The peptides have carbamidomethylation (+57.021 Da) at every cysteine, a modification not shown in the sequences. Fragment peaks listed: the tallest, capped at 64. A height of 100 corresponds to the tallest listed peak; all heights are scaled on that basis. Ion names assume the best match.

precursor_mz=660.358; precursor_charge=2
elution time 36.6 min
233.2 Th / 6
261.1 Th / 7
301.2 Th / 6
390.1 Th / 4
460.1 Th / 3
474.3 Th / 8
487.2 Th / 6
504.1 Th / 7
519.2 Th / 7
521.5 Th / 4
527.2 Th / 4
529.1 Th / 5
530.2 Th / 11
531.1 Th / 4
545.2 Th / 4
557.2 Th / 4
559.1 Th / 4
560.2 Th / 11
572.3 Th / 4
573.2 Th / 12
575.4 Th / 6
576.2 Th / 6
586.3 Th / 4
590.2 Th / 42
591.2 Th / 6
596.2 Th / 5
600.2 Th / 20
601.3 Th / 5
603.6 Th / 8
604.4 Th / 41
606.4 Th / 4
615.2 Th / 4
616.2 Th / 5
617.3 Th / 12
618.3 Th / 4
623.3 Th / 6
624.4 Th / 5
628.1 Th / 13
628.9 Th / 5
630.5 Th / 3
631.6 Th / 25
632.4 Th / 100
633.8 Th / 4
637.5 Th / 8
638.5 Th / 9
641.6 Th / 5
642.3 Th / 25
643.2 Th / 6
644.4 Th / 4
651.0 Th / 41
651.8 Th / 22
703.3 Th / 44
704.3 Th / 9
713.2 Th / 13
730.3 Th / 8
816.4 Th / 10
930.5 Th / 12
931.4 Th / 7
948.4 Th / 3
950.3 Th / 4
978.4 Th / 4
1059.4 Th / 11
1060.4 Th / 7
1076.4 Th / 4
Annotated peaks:
519.2: y4
590.2: y5 +A
703.3: y6 +I
816.4: y7 +L
930.5: y8 +N
530.2: y9^2 +E
261.1: b2 +FI
390.1: b3 +E
504.1: b4 +N
617.3: b5 +L
730.3: b6 +I
948.4: b8 +AM[Oxidation]
1076.4: b9 +Q
572.3: y5-H2O
573.2: y5-NH3
487.2: b4-NH3
600.2: b5-NH3
713.2: b6-NH3
233.2: a2
1059.4: y9 or b9-NH3
651.0: precursor-H2O^2
591.2: y5+i
601.3: b5-NH3+i
618.3: b5+i
704.3: y6+i
Possible sequences: {"FIENLIAM[Oxidation]QPK": "confident, 99%"}
Formula: C60H98N14O17S
Monoisotopic mass: 1318.6955 Da
Backbone bonds with an ion: 8 of 10
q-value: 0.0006
Observed mass: 1318.701 Da

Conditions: The sample: run type: standard; material: synthetic tryptic peptide pool. Note that the data were acquired on Orbitrap Fusion ETD with CID fragmentation. Fragment m/z values are accurate only to about 0.5. Origin: chemical peptide synthesis.